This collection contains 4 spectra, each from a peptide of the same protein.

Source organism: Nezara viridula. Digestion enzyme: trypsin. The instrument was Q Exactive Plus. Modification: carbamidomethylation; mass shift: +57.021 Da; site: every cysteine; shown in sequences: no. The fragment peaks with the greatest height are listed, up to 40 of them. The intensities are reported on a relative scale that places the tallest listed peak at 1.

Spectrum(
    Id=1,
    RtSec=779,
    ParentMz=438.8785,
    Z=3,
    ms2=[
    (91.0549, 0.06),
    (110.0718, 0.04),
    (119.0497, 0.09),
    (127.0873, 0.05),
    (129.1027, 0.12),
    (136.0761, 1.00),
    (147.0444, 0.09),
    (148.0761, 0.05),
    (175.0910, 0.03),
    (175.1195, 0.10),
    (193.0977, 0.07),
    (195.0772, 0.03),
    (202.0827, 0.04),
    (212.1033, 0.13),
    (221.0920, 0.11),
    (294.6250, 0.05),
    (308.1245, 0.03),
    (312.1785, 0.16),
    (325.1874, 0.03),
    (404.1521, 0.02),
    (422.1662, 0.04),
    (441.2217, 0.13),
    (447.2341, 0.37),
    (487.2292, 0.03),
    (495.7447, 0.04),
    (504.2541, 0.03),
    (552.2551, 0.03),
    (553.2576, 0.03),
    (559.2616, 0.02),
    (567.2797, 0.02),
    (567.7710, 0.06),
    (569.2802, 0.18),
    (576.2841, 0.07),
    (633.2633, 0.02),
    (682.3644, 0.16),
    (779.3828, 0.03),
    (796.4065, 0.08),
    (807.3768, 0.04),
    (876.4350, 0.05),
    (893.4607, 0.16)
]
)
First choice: YGSNPNLQEHR (prob. 99%)
What each peak is:
immonium H: 110.0718
immonium Y: 136.0761
y1: 175.1195
a2: 193.0977
internal SN: 202.0827
internal NP: 212.1033
b2: 221.0920
b3: 308.1245
y2: 312.1785
internal PNL: 325.1874
b4: 422.1662
y3: 441.2217
y7^2: 447.2341
y8-17^2: 495.7447
y8^2: 504.2541
y4-17: 552.2551
y10-18^2: 567.2797
y10-17^2: 567.7710
y4: 569.2802
y10^2: 576.2841
b6: 633.2633
y5: 682.3644
y6-17: 779.3828
y6: 796.4065
y7-17: 876.4350
y7: 893.4607

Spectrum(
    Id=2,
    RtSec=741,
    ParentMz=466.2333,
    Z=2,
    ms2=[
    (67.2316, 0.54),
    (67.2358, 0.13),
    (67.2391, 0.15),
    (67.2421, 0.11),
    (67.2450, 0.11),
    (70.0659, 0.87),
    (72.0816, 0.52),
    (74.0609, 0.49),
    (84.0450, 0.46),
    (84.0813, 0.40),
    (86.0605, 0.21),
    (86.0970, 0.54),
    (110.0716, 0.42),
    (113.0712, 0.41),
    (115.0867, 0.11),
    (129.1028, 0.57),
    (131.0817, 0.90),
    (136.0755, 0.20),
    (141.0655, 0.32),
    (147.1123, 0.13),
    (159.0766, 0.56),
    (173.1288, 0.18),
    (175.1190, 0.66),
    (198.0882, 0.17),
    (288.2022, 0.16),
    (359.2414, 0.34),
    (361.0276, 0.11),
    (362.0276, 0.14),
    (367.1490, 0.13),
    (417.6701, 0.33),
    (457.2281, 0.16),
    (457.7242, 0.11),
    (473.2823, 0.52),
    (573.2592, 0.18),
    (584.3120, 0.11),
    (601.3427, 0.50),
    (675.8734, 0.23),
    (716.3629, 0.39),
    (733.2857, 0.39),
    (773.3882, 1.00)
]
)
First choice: GTGDQNALR (prob. 99%)
What each peak is:
immonium T: 74.0609
immonium Q-17: 84.0450
immonium L/I: 86.0970
a2: 131.0817
b2-18: 141.0655
b2: 159.0766
y1: 175.1190
b3-18: 198.0882
y2: 288.2022
y3: 359.2414
precursor-18^2: 457.2281
precursor-17^2: 457.7242
y4: 473.2823
y5-17: 584.3120
y5: 601.3427
y6: 716.3629
y7: 773.3882

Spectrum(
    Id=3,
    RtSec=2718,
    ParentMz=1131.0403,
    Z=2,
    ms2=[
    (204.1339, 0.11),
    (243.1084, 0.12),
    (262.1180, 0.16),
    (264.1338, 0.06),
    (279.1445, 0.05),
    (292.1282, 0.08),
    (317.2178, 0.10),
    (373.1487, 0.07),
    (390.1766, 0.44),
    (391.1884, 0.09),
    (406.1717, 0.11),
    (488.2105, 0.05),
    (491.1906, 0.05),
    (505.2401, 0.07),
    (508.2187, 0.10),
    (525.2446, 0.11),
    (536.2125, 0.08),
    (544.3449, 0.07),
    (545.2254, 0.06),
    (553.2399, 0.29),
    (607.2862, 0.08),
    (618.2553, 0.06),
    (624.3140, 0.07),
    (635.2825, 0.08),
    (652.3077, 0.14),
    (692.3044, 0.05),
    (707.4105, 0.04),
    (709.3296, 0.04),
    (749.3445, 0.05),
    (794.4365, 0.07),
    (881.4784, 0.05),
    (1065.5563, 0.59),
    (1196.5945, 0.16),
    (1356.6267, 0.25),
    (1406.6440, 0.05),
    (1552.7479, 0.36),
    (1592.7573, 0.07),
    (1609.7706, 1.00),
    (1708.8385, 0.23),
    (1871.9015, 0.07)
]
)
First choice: FNQYVGPVCMPSSSYNLLGK (prob. 99%)
What each peak is:
y2: 204.1339
internal NQ: 243.1084
b2: 262.1180
internal QY-28: 264.1338
internal QY: 292.1282
y3: 317.2178
b3-17: 373.1487
b3: 390.1766
internal NQY: 406.1717
internal NQYV: 505.2401
a4: 525.2446
b4-17: 536.2125
y5: 544.3449
b4: 553.2399
a5: 624.3140
b5-17: 635.2825
b5: 652.3077
b6-17: 692.3044
y6: 707.4105
b6: 709.3296
y7: 794.4365
y8: 881.4784
y10: 1065.5563
y11: 1196.5945
y12: 1356.6267
y14: 1552.7479
y15: 1609.7706
y16: 1708.8385
y17: 1871.9015

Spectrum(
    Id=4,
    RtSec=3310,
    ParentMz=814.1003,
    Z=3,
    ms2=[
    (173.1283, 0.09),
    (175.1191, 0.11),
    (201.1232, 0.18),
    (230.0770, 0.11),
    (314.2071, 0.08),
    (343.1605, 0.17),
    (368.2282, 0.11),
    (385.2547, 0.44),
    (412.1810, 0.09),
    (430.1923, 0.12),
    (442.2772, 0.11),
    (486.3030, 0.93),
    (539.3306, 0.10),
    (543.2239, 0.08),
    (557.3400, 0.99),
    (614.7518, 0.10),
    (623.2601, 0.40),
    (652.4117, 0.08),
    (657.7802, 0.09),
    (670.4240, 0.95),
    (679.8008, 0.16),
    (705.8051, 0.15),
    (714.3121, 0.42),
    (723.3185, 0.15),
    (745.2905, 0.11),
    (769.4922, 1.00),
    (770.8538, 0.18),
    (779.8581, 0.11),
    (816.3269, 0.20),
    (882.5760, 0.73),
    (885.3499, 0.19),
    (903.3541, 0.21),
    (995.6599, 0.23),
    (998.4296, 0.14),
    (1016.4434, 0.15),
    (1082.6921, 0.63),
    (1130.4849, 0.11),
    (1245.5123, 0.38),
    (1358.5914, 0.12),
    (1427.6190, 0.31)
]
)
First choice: GYNHASDASLNDISILVLATPIR (prob. 99%)
What each peak is:
internal SL-28: 173.1283
y1: 175.1191
internal SL: 201.1232
internal ND: 230.0770
internal ISI: 314.2071
internal LND: 343.1605
y3-17: 368.2282
y3: 385.2547
internal SLND: 430.1923
y4: 486.3030
y5-18: 539.3306
y5: 557.3400
b12-17^2: 614.7518
b12^2: 623.2601
y6-18: 652.4117
y6: 670.4240
b13^2: 679.8008
b14-18^2: 714.3121
b14^2: 723.3185
b7: 745.2905
y7: 769.4922
b15-18^2: 770.8538
b15^2: 779.8581
b8: 816.3269
y8: 882.5760
b9-18: 885.3499
b9: 903.3541
y9: 995.6599
b10-18: 998.4296
b10: 1016.4434
y10: 1082.6921
b11: 1130.4849
b12: 1245.5123
b13: 1358.5914
b14-18: 1427.6190

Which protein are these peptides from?
Peptidase S1 domain-containing protein (NEZAVI_LOCUS10082, A0A9P0HFB8).

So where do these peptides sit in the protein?
GTGDQNALR (166-174), YGSNPNLQEHR (376-386), GYNHASDASLNDISILVLATPIR (395-417), FNQYVGPVCMPSSSYNLLGK (418-437).

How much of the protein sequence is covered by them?
63 of the 560 residues, or 11%.